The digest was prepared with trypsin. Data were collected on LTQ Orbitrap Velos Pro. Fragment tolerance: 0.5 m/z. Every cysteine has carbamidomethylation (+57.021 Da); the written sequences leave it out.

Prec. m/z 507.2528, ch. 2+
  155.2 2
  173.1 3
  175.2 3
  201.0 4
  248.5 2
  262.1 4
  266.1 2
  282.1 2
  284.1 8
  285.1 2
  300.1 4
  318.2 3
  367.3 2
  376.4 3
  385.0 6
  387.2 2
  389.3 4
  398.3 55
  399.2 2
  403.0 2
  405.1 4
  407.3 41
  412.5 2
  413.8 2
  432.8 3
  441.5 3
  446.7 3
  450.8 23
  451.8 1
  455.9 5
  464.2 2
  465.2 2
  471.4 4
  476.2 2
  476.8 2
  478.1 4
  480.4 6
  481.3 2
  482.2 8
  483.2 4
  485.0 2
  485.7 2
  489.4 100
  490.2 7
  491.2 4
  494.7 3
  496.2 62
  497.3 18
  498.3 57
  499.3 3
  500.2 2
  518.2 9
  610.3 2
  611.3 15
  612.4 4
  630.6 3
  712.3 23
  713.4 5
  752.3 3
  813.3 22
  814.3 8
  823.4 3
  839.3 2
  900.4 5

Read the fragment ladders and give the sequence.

The precursor appears at m/z 507.2528 with charge 2+; its neutral mass is 1012.491 Da.

y ladder as read from the C-terminus, with water plus a proton (19.018) as the base:
y1 175.2: +156.2 = R
y2 262.1: +86.9 = S
y4 496.2: +234.1 = a gap (could be A + Y, or F + S, or H + P, or M(+15.99) + S, in either order)
y5 611.3: +115.1 = D
y6 712.3: +101.0 = T
y7 813.3: +101.0 = T
y8 900.4: +87.1 = S
Between the last y ion and the whole peptide (MH+): 113.1 = L/I

The b series is read from the N-terminus and starts from a proton (1.007):
b ion 518.2: +517.2 = a gap, left open
b ion 752.3: +234.1 = a gap (could be A + Y, or F + S, or H + P, or M(+15.99) + S, in either order)
MH+ - H2O - last b ion: 243.2 = a gap (could be D + K/Q, or E + N, or G + W, or R + S, in either order)

From these steps alone: LSTTD(234.1 Da)SR. Each L may be isoleucine.

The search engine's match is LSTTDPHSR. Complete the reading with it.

- PH: calculated 234.112, observed 234.1
Peptide mass: 1012.494 Da (calculated).

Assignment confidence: secure
Fragment annotation:
ion	m/z
a_2	173.1
y_1	175.2
y_2	262.1
b_3-H2O	284.1
y_7-H2O^2	398.3
y_7^2	407.3
y_8^2	450.8
y_4	496.2
y_4 13C	497.3
parent-H2O^2	498.3
b_5	518.2
y_5	611.3
y_5 13C	612.4
y_6	712.3
y_6 13C	713.4
b_7	752.3
y_7	813.3
y_7 13C	814.3
y_8	900.4